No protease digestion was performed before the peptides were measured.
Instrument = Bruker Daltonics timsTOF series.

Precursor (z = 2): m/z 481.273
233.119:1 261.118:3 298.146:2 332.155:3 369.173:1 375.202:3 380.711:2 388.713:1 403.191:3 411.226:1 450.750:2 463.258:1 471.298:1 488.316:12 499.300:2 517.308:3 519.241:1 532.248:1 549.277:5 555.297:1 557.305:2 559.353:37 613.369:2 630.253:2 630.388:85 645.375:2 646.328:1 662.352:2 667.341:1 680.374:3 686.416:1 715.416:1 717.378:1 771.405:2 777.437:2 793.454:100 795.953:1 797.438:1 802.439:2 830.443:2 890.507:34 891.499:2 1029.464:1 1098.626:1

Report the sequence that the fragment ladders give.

With m/z 481.273 and charge 2+, the precursor has a neutral mass of 960.531 Da.

Start at 19.018 (water plus a proton) and follow the y series from the C-terminus:
y 488.316: +469.298 = a gap, not read here
y 559.353: +71.037 = A
y 630.388: +71.035 = A
y 793.454: +163.066 = Y
y 890.507: +97.053 = P
Step from the last y ion to MH+: 71.03 = A

b-ion ladder, read starting at the N-terminus, from a single proton (1.007):
b 332.155: +331.148 = a gap, not read here
b 403.191: +71.036 = A
b 717.378: +314.187 = possibly K + W
b 830.443: +113.065 = L/I
The last b ion falls 113.09 short of MH+ minus water, which corresponds to L/I

Joining the ladders at b 717.378 and y 488.316: 243.15 = possibly R + S

Sequence with mass gaps: APYAA(243.15 Da)LL. L is written for L/I.

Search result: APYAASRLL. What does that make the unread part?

SR weighs 243.133, for the gap of 243.15.
The peptide's calculated mass is 960.539 Da.

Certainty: confident
Fragment annotation:
261.118 internal PY
332.155 b3
375.202 a4
388.713 y7-NH3(2+)
403.191 b4
471.298 y4-NH3
488.316 y4
559.353 y5
613.369 y6-NH3
630.388 y6
646.328 internal PYAASR
717.378 b7
793.454 y7
830.443 b8
890.507 y8
891.499 y8 iso1